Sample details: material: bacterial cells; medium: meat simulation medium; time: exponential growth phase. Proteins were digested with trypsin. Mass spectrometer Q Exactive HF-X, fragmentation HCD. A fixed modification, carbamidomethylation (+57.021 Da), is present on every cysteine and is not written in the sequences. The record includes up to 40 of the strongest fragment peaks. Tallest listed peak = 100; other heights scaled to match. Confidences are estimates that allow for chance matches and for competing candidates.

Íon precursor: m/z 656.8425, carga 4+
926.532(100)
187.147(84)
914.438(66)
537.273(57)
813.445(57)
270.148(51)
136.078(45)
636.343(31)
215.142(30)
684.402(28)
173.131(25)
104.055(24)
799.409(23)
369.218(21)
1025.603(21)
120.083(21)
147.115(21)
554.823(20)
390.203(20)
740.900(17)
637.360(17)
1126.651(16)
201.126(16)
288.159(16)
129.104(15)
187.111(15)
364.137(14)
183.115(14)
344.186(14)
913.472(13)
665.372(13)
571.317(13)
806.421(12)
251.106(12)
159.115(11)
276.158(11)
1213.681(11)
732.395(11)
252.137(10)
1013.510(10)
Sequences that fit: {"TIELHALTKPDFNMVDYVFNEK": 0.50, "TIEIHALTKPDFNMVDYVFNEK": 0.50}
The I/L forms fit the peaks equally well.
Observed mass: 2623.341 Da
Annotated peaks (best match):
imm. M	104.055
imm. F	120.083
y1-H2O	129.104
imm. Y	136.078
y1	147.115
a2	187.147
b2	215.142
y2	276.158
b3	344.186
y3	390.203
y4	537.273
y5	636.343
b6	665.372
b13-NH3++	732.395
b13++	740.900
y6	799.409
b14++	806.421
b16++	913.472
y7	914.438
y8	1013.510